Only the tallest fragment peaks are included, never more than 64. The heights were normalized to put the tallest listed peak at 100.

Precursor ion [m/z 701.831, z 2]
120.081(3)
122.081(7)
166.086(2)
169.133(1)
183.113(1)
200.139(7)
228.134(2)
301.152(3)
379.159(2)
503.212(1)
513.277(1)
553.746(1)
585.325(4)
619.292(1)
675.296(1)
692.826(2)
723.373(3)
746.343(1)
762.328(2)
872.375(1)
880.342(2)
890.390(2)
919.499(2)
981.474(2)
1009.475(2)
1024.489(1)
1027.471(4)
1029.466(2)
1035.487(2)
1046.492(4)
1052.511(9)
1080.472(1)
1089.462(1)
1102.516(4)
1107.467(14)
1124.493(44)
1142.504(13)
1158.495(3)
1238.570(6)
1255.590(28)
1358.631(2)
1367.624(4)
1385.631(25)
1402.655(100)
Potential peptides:
* NLERQSATSDLF with a sodium ion in place of a proton (+21.982 Da); the site is not settled 0.90
Protein: Carbohydrate binding domain cbm49 protein (ACA1_245650, L8GK98)
Residues: 231-242
Neutral mass: 1401.647 Da
Annotation: 120.081 [immonium F] | 166.086 [y1+] | 200.139 [a2+] | 228.134 [b2+] | 503.212 [y4+] | 513.277 [b4+] | 553.746 [b10-H2O++] | 619.292 [b11++] | 675.296 [y6+] | 692.826 [precursor-H2O++] | 762.328 [y7+] | 872.375 [y8-H2O+] | 890.390 [y8+] | 1029.466 [y9-NH3+] | 1046.492 [y9+] | 1107.467 [b10-NH3+] | 1124.493 [b10+] | 1158.495 [y10-NH3+] | 1402.655 [precursor+]

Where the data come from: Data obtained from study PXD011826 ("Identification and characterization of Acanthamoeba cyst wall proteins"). Material from Acanthamoeba castellanii str. Neff was analysed. Experimental condition: strain: Neff; material: purified mature cyst walls. enzyme=chymotrypsin.